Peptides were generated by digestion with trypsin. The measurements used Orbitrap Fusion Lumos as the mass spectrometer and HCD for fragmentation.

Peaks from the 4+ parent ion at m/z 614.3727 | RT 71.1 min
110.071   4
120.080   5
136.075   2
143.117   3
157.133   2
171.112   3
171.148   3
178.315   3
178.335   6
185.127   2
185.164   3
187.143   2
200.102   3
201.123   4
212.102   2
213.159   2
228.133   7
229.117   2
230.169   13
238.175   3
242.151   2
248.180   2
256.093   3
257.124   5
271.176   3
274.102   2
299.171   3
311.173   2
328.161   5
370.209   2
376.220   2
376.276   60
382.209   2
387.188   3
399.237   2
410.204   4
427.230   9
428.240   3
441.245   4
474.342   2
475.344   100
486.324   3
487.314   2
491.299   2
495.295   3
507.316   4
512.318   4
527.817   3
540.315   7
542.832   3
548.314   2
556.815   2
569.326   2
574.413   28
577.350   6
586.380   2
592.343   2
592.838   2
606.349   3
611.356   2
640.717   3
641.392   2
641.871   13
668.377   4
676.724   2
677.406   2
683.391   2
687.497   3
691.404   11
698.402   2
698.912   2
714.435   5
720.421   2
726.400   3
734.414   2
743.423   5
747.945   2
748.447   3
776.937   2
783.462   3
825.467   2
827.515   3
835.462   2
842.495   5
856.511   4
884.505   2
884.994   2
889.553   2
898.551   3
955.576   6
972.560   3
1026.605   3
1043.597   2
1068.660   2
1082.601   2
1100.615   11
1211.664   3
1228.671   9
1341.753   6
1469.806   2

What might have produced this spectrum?
VAGAQIQGAK(tmt)EVLASDLVVK(tmt) (99%)

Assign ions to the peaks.
y1 +K(tmt)	376.276
y2 +V	475.344
y2^2+	238.175
y3 +V	574.413
y4 +L	687.497
y6 +SD	889.553
b2 +VA	171.112
b3 +G	228.133
b4 +A	299.171
b5 +Q	427.230
b6 +I	540.315
b7 +Q	668.377
b10^2+ +GAK(tmt)	577.350
b11^2+ +E	641.871
b12^2+ +V	691.404
b13^2+ +L	747.945
b14^2+ +A	783.462
b5-NH3	410.204
a2	143.117
a4	271.176
a5	399.237
a6	512.318
internal LA-CO	157.133
internal LA	185.127
internal VL-CO	185.164
internal AQ	200.102
internal EV-CO	201.123
internal VL	213.159
internal EV	229.117
internal QI	242.151
internal ASD-H2O	256.093
internal GAQ	257.124
internal ASD	274.102
internal AGAQ	328.161
internal QIQ	370.209
internal LASD	387.188
internal AQIQ	441.245
internal GAK(tmt)	486.324
internal K(tmt)EV	586.380
whole tag	230.169
b13^2+ isotope	748.447

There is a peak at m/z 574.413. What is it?
The signal at m/z 574.413 is annotated y3: the last 3 residues (VVK), charge 1+.

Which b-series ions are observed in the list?
b2, b3, b4, b5, b6, b7, b10, b11, b12, b13 and b14.

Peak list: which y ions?
y1, y2, y3, y4 and y6.